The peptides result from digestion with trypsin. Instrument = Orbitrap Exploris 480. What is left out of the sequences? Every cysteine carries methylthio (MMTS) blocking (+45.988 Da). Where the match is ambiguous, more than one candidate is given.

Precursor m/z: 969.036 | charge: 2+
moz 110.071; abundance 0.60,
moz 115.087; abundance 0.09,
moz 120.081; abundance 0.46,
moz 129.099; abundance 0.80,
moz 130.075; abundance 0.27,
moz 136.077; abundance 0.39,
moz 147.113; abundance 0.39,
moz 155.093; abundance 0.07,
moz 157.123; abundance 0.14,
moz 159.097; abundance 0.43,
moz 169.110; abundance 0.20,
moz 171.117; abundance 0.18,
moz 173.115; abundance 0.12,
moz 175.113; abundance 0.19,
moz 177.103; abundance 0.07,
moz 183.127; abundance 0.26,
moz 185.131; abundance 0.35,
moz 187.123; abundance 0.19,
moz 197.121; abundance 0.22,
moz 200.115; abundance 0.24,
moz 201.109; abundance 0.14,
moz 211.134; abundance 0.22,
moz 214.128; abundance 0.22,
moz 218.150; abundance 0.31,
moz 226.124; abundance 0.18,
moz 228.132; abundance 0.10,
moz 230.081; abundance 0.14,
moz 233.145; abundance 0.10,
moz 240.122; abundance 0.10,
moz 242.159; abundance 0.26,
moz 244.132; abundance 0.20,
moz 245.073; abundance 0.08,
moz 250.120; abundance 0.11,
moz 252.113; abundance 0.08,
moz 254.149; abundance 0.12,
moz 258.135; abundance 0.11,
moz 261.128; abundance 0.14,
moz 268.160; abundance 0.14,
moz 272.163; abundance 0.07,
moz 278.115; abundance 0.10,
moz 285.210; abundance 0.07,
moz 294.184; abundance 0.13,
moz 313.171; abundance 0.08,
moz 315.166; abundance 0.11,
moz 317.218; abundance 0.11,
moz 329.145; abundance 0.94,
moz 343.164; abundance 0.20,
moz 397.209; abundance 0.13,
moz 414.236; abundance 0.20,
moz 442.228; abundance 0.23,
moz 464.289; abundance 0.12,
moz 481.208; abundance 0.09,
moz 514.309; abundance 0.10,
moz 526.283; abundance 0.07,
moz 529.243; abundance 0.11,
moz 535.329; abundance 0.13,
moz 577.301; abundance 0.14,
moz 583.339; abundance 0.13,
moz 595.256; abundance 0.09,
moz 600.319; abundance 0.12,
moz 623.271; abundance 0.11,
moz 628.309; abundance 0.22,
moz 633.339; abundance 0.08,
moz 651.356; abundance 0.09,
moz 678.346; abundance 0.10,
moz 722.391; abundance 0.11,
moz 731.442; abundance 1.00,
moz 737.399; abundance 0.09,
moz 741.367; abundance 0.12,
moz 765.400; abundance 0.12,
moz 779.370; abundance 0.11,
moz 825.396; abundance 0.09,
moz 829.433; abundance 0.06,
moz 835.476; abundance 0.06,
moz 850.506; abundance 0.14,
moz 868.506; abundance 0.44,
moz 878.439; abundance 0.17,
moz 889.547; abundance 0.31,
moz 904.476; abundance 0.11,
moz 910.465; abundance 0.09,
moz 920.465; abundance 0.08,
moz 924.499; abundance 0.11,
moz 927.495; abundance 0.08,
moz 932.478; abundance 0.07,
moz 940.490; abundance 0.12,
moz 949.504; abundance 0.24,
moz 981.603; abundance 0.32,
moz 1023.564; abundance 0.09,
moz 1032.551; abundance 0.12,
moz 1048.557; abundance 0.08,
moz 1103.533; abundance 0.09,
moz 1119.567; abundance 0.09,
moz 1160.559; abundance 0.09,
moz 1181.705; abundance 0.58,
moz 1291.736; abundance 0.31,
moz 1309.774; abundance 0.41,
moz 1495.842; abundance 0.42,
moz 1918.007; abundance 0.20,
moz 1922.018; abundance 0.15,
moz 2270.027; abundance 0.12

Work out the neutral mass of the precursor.
By the relation M = (m/z − 1.00728) × 2, M is 1936.057 Da.

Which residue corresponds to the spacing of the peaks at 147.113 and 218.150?
The step is 71.037; alanine (A) has residue mass 71.037 and matches it.

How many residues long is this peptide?
Number of residues: 17.

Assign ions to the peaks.
- 731.442: y7
- 329.145: b3
- 110.071: H immonium
- 1181.705: y11
- 120.081: F immonium
- 868.506: y8
- 1495.842: y13
- 1309.774: y12
- 147.113: y1
- 1291.736: y12-H2O
- 218.150: y2
- 442.228: b4
- 628.309: b5
- 414.236: a4
- 343.164: internal NDL
- 535.329: y5
- 600.319: a5
- 464.289: y4
- 317.218: y3
- 529.243: internal NDLW
- 737.399: b13^2
- 825.396: b7-H2O

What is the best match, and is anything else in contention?
VNDLWQSLLHPVAFVAK (0.99)

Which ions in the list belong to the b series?
b3, b4, b5 and b13.